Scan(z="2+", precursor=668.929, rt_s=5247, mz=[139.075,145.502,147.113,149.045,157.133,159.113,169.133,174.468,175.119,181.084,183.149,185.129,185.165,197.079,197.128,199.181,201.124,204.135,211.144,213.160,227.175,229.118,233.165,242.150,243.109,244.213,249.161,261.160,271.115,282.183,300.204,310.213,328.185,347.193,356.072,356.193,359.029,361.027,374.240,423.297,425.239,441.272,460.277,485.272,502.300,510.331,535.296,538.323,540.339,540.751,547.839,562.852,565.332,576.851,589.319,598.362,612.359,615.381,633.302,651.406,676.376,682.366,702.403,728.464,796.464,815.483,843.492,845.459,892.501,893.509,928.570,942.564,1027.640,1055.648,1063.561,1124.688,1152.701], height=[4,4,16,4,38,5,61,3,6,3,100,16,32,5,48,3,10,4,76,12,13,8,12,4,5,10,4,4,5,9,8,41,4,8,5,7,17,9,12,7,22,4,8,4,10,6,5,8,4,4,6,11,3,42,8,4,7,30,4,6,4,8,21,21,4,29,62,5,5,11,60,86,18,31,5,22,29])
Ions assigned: 147.113 (y1 +K); 347.193 (y3 +AE); 460.277 (y4 +I); 589.319 (y5 +E); 702.403 (y6 +L); 815.483 (y7 +I); 928.570 (y8 +L); 1027.640 (y9 +V); 1124.688 (y10 +P); 562.852 (y10 2+); 213.160 (b2 +LV); 310.213 (b3 +P); 185.165 (a2); 423.297 (internal PVLI)
Match: LVPVLILEIAEK (secure)
Theoretical neutral mass: 1335.8377 Da
Matched intensity: 23%
Cleavages seen: 9 of 11
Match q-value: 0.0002

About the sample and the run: The biological material was derived from Entamoeba histolytica HM-1:IMSS. Digestion protease: trypsin. The experiment used Orbitrap Fusion Lumos as its mass spectrometer.